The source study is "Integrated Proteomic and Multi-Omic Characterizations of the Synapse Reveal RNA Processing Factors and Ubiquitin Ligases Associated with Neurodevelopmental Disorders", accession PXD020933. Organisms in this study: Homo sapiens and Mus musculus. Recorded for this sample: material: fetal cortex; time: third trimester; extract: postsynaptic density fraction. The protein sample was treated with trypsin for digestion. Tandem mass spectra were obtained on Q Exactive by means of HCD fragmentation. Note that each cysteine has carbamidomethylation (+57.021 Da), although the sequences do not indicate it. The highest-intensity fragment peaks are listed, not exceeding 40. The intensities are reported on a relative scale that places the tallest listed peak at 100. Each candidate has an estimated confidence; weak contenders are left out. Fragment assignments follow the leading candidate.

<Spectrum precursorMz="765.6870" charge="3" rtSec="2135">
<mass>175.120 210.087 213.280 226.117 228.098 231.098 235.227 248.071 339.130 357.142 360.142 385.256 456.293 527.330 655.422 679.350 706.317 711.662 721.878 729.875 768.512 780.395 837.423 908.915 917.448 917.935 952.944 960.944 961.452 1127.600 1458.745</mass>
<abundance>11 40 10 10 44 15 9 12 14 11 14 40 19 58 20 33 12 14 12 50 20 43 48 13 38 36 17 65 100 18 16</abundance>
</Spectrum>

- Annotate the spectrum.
  y1 175.120, y3 385.256, y4 456.293, y5 527.330, y6 655.422, y7 768.512, y10 1127.600, y12^2+ 679.350, y13 1458.745, y13^2+ 729.875, y14^2+ 780.395, y15^2+ 837.423, y16^2+ 917.448, y17^2+ 960.944, y16-NH3^2+ 908.915, b3-H2O 228.098, b4-H2O 357.142, internal-TE 231.098, internal-SC 248.071, y17^2+ 13C 961.452

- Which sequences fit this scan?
  * GSTESCNTTTEDEDLKAAPLR (0.99)

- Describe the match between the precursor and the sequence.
  The m/z should be 765.6850 in theory, so the error is +2.6 ppm.

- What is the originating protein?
  calcium/calmodulin-dependent protein kinase (Camk2g, A0A2I3BQP6, Mus musculus), residues 378 to 398.

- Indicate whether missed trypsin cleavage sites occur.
  The sequence shows 1: after K16.